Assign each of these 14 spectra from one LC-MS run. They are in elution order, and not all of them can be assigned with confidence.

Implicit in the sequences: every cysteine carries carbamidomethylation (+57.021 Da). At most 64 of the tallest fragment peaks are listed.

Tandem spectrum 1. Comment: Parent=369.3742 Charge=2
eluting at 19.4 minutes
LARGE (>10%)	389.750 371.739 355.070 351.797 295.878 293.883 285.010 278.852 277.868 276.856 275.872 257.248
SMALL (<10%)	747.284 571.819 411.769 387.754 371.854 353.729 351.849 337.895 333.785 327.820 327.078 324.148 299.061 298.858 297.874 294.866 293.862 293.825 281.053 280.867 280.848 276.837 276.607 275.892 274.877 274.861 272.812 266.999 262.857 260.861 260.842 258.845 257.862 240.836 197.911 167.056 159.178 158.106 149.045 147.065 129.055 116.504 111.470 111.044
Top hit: unknown

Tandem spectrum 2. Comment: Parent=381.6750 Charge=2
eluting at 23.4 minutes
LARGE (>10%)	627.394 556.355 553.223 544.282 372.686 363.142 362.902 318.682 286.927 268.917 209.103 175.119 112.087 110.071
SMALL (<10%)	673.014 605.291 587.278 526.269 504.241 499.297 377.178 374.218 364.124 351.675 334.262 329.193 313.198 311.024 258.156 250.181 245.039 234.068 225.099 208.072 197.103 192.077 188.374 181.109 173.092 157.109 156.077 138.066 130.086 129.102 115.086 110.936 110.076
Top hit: not identified

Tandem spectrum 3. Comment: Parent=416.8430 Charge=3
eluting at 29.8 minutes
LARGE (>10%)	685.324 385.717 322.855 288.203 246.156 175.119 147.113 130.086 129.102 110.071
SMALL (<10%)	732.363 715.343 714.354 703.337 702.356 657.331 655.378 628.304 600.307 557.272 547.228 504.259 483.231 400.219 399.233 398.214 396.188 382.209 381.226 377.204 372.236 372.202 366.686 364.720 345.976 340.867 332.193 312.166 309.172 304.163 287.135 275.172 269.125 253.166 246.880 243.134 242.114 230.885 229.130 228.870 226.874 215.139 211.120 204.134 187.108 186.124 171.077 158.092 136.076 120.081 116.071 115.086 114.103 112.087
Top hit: unidentified

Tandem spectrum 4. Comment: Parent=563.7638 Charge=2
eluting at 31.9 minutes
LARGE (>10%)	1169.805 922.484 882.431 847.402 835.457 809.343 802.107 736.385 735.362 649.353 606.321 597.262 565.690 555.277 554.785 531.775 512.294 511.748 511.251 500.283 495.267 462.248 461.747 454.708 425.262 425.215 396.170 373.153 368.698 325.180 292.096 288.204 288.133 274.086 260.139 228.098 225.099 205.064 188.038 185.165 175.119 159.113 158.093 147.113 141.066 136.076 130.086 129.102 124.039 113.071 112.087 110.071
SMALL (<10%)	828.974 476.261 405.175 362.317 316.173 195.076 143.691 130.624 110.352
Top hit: not identified

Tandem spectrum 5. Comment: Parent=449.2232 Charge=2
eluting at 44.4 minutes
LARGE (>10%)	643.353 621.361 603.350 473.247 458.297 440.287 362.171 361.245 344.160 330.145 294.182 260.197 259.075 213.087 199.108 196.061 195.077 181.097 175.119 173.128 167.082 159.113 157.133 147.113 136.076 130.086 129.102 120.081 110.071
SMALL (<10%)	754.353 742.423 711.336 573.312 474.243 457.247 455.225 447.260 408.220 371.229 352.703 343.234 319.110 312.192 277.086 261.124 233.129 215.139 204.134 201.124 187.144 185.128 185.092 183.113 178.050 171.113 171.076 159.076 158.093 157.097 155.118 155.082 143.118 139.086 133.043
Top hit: EM(ox)YPTIK
Estimated confidence: very likely, 95%
Precursor error: +0.5 ppm; Explained intensity: 58%; Bond coverage: 5 of 6; Organism: Dehalobacter restrictus
Fragment ions: y1-H2O 129.102; y1-NH3 130.086; immonium Y 136.076; y1 147.113; int. PT-CO 171.113; int. PT-H2O 181.097; int. TI-CO 187.144; int. PT 199.108; b2-CH4SO 213.087; int. TI 215.139; int. YP-CO 233.129; b2-H2O 259.075; y2 260.197; int. YP 261.124; b2 277.086; int. PTI-H2O 294.182; int. PTI 312.192; y3-H2O 343.234; int. YPT-H2O 344.160; y3 361.245; int. YPT 362.171; y4-H2O 440.287; y4 458.297; y5-H2O 603.350; y5 621.361

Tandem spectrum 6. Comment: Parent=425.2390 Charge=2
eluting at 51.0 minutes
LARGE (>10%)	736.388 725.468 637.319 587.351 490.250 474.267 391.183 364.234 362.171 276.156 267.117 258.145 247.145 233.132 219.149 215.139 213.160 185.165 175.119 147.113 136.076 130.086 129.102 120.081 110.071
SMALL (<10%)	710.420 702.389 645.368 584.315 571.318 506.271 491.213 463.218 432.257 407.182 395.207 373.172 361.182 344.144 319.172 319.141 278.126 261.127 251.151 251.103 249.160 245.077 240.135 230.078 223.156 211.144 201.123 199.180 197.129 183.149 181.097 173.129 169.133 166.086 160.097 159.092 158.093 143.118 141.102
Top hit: IVFVDEK
Estimated confidence: near certain, 99%
Precursor error: -1.1 ppm; Explained intensity: 62%; Bond coverage: 6 of 6; Organism: Dehalobacter restrictus
Fragment ions: immonium F 120.081; y1-H2O 129.102; y1-NH3 130.086; y1 147.113; a2 185.165; b2 213.160; int. VF-CO 219.149; int. DE 245.077; int. VF 247.145; y2-H2O 258.145; y2 276.156; int. VDE 344.144; int. FVD 362.171; y3-H2O 373.172; y3 391.183; y4 490.250; int. FVDE 491.213; y5 637.319; y6 736.388

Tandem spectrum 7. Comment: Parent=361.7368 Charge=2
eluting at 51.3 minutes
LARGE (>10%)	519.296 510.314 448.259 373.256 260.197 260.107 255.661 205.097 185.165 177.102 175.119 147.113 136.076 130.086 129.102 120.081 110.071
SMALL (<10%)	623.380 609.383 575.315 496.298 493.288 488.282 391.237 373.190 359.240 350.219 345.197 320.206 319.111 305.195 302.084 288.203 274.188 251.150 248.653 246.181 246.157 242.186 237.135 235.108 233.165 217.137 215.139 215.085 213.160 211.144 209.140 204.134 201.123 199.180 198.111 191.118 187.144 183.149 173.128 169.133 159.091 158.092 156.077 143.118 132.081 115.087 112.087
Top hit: no reliable match

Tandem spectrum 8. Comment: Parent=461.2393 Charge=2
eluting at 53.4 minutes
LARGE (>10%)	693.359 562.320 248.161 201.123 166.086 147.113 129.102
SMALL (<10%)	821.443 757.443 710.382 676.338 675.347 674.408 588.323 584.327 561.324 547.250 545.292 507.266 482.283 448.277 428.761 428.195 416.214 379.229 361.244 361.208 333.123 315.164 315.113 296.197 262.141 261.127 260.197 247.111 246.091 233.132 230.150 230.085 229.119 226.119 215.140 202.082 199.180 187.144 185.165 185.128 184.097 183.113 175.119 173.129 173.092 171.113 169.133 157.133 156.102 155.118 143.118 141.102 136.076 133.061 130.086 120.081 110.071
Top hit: DIMNSLTK
Estimated confidence: near certain, 98%
Precursor error: +0.4 ppm; Explained intensity: 64%; Bond coverage: 6 of 7; Organism: Dehalobacter restrictus
Fragment ions: y1-H2O 129.102; y1-NH3 130.086; y1 147.113; int. LT-CO 187.144; a2 201.123; int. NS 202.082; int. LT 215.140; b2 229.119; y2-H2O 230.150; int. MN 246.091; y2 248.161; int. MNS-H2O 315.113; int. NSL 315.164; int. MNS 333.123; y3 361.244; int. NSLT 416.214; y4 448.277; y5-NH3 545.292; y5 562.320; y6-H2O 675.347; y6-NH3 676.338; y6 693.359
Likely interfering peptide: VM(ox)LSLVDK (2+), giving b2 247.111; y2 262.141; y3 361.208; y5 561.324; y6 674.408; y7 821.443

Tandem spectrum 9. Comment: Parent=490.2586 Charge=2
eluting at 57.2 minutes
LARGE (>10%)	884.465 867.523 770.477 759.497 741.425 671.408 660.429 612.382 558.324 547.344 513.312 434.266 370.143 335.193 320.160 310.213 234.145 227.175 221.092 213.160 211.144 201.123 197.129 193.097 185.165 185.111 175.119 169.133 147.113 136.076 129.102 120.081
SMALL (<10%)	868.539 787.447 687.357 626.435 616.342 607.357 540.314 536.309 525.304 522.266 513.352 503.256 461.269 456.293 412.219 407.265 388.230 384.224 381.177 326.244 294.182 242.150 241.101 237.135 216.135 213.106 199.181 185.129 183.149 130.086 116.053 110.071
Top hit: ENSLEIFK
Estimated confidence: toss-up, 60%
Fragment ions: immonium F 120.081; y1-H2O 129.102; y1-NH3 130.086; y1 147.113; y2 294.182; y3 407.265; y4 536.309
Likely interfering peptide: GYVLLVTSK (2+), giving b2 221.092; y2 234.145; b3 320.160; y3 335.193; y5 547.344; y6 660.429; y7 759.497

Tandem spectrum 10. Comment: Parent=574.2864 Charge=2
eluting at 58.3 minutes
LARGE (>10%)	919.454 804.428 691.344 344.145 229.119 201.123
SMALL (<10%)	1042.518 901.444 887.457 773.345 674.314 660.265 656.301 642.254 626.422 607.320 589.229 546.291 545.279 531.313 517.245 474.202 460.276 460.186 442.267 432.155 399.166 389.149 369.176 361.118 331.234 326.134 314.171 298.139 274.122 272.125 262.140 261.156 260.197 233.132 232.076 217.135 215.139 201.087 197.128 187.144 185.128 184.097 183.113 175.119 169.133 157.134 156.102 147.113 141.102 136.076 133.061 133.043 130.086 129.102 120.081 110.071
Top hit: DIDLCAEALK
Estimated confidence: near certain, 99%
Precursor error: -0.7 ppm; Explained intensity: 78%; Bond coverage: 8 of 9; Organism: Dehalobacter restrictus
Fragment ions: y1-H2O 129.102; y1-NH3 130.086; immonium C(cam) 133.043; y1 147.113; int. AL-CO 157.134; int. AL 185.128; int. AE 201.087; a2 201.123; b2 229.119; int. CA 232.076; y2 260.197; int. AEA 272.125; int. LC 274.122; int. EAL 314.171; b3-H2O 326.134; y3 331.234; b3 344.145; int. CAE 361.118; int. DLC 389.149; int. CAEA 432.155; y4-H2O 442.267; int. DLCA 460.186; y4 460.276; int. LCAE 474.202; y5 531.313; y6-NH3 674.314; y6 691.344; y7 804.428; y8-H2O 901.444; y8 919.454

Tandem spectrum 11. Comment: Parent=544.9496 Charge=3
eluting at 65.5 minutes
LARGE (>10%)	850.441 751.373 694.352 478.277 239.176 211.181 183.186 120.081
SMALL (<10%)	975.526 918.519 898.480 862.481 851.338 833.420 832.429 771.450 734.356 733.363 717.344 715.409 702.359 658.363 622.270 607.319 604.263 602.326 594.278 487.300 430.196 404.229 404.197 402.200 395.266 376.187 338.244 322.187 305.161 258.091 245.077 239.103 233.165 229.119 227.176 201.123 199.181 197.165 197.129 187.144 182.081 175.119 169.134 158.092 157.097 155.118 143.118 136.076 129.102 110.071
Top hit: TLEDYLPVANIPCK
Estimated confidence: toss-up, 60%
Fragment ions: y1-H2O 129.102; immonium Y 136.076; a2 187.144; b2-H2O 197.129; y3 404.197; a5 594.278; b5-H2O 604.263; b5 622.270; y6 702.359; b6-H2O 717.344; y8 898.480
Likely interfering peptide: DLFIDIQAR (2+), giving y1 175.119; b2 229.119; b3 376.187; y4 487.300; y5 602.326; y6 715.409; y7 862.481

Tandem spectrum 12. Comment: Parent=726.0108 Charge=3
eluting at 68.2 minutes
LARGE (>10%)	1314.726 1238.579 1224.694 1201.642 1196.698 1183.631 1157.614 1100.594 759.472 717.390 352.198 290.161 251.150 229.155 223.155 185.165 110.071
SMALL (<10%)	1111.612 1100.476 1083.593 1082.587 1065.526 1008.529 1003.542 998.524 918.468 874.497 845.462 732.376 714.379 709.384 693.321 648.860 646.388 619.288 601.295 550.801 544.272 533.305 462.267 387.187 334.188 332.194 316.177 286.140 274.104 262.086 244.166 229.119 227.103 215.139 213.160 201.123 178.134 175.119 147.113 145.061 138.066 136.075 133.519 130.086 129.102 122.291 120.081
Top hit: unassigned
Seems to contain ions of: HLTPEDIIASISR (2+), giving y1 175.119; b2 251.150; b3 352.198; y4 462.267; y5 533.305; y6 646.388; b6 693.321; y7 759.472; y8 874.497; y9 1003.542; y10 1100.594; y11 1201.642; y12 1314.726

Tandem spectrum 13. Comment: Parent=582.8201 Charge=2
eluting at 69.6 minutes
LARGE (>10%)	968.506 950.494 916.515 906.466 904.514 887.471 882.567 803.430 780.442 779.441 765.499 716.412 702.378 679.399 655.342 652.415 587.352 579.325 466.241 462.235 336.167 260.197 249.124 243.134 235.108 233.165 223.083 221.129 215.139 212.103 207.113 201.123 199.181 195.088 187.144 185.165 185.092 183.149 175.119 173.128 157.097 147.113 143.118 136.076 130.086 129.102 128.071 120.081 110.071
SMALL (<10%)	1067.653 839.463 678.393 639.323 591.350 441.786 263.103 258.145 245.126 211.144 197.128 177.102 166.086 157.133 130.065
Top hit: TFIELVWEK
Estimated confidence: likely, 65%
Fragment ions: immonium F 120.081; y1-H2O 129.102; y1-NH3 130.086; y1 147.113; a2 221.129; b2 249.124; y2-H2O 258.145; y3 462.235; y6 803.430; y7 916.515

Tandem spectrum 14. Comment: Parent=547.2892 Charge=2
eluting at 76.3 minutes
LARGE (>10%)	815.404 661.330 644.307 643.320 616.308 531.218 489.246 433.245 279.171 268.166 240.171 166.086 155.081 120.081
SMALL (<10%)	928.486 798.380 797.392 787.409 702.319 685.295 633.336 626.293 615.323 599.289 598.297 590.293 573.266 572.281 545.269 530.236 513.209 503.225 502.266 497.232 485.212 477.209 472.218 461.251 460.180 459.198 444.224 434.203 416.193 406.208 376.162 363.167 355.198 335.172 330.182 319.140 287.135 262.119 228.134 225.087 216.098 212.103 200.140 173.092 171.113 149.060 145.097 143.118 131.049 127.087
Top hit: ATGGFNIPGLF
Estimated confidence: very likely, 85%
Precursor error: +3.2 ppm; Explained intensity: 78%; Bond coverage: 6 of 10; Organism: Dehalobacter restrictus
Fragment ions: immonium F 120.081; int. GL-CO 143.118; a2 145.097; b2-H2O 155.081; y1 166.086; int. GL 171.113; b2 173.092; int. NI-CO 200.140; b3-H2O 212.103; int. TGG 216.098; int. NI 228.134; int. FN 262.119; int. IPG 268.166; y2 279.171; b4 287.135; int. GFN 319.140; int. TGGF 363.167; int. GGFN 376.162; a5 406.208; b5-H2O 416.193; y4 433.245; b5 434.203; b6-H2O 530.236; b6-NH3 531.218; a7 633.336; b7-H2O 643.320; b7-NH3 644.307; b7 661.330; a9 787.409; b9-H2O 797.392; b9-NH3 798.380; b9 815.404; b10 928.486

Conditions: Sample organism: Dehalobacter restrictus. Proteins were cut into peptides with trypsin. Fragmentation: HCD; instrument: Orbitrap Exploris 480.